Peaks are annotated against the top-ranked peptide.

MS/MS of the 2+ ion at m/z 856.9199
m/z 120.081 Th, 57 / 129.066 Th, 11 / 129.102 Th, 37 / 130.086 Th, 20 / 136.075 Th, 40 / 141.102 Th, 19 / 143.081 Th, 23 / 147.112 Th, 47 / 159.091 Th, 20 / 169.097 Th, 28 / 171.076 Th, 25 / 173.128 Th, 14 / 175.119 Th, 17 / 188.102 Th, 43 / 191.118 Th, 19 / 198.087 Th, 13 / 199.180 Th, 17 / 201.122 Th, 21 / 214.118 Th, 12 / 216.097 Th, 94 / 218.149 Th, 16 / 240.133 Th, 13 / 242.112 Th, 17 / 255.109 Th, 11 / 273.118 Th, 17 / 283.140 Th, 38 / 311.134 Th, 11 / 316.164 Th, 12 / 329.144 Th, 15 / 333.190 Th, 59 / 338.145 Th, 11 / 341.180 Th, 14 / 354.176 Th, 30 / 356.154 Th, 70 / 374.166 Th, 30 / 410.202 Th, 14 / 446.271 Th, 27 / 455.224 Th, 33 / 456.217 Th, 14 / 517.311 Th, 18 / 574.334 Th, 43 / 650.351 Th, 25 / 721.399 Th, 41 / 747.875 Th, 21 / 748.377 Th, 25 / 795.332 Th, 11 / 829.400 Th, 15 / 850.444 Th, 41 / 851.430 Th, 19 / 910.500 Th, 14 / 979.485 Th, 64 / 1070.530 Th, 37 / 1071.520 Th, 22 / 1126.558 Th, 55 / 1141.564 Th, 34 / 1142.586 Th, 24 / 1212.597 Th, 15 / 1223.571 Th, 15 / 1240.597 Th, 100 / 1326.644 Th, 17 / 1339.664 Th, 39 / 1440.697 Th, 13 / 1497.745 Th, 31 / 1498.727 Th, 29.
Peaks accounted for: 147.112 is y1, 333.190 is y2, 446.271 is y3, 517.311 is y4, 574.334 is y5, 721.399 is y6, 850.444 is y7, 979.485 is y8, 1126.558 is y9, 1240.597 is y10, 1339.664 is y11, 1497.745 is y13, 216.097 is b2, 273.118 is b3, 374.166 is b4, 129.102 is y1-H2O, 130.086 is y1-NH3, 316.164 is y2-NH3, 1223.571 is y10-NH3, 198.087 is b2-H2O, 255.109 is b3-H2O, 356.154 is b4-H2O, 455.224 is b5-H2O, 188.102 is a2, 129.066 is internal-GA, 173.128 is internal-TV-CO, 201.122 is internal-TV, 214.118 is internal-VN, 120.081 is immonium F, 159.091 is immonium W
Likeliest peptide: NTGTVNFEEFGALWK (very high, 99%)
Chemical formula: C79H113N19O24
Precursor error: +2.7 ppm
Intensity explained: 61%
Cleavages seen: 13 of 14
Source protein: Programmed cell death protein 6 (100118174, A0A7M7Q6B5)
Protein positions: 61-75
Organism: Nasonia vitripennis
Observed mass: 1711.825 Da
Residues the ladder does not order: N1-T2

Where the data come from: Sampled organism(s): Nasonia vitripennis. Protease used: trypsin. MS used: Q Exactive HF.